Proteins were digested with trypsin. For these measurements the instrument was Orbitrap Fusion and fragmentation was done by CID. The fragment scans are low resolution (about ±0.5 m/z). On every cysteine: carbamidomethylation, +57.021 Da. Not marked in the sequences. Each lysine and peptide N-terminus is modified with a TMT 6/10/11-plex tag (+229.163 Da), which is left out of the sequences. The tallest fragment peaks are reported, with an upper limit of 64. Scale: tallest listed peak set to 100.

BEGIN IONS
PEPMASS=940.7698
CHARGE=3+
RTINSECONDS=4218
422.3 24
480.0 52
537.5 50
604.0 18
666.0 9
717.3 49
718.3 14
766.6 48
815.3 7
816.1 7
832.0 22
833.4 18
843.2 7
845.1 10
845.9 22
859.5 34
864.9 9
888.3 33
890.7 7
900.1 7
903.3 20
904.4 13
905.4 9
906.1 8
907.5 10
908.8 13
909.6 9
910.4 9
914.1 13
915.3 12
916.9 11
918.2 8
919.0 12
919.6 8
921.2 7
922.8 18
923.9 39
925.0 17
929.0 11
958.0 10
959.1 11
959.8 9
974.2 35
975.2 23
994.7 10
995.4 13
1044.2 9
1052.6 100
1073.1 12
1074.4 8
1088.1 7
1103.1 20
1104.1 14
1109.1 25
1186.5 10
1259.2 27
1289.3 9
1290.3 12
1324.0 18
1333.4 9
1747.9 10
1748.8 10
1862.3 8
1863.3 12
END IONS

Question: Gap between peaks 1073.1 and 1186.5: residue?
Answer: The spacing comes out at 113.4. That corresponds to leucine or isoleucine (L/I), residue mass 113.1.

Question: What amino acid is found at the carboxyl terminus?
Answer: Arginine, symbol R.

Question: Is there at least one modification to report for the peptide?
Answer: No.

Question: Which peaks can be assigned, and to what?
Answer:
422.3	b6++
480.0	b7++
537.5	b8++
604.0	y5
666.0	b11++
717.3	y6
718.3	y6 isotope
766.6	b13++
832.0	y7
843.2	b6
859.5	b14++
903.3	y8
904.4	y8 isotope
922.8	y17-H2O++
923.9	b15++
959.1	b16++
974.2	y9
975.2	y9 isotope
994.7	b17++
1052.6	b18++
1073.1	b8
1103.1	y10
1104.1	y10 isotope
1109.1	b19++
1186.5	b9
1259.2	b22++
1289.3	y11
1324.0	b23++

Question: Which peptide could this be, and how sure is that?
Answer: RSASPDDDLGSSNWEAADLGNEER - high

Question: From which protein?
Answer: Small acidic protein (SMAP, O00193), residues 14 to 37.

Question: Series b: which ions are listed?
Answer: b6, b7, b8, b9, b11, b13, b14, b15, b16, b17, b18, b19, b22 and b23.

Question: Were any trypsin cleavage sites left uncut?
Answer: Uncut after R1; total 1.

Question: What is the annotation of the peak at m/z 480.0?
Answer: That's b7++ at m/z 480.0, in other words the first 7 residues (RSASPDD), charge 2+.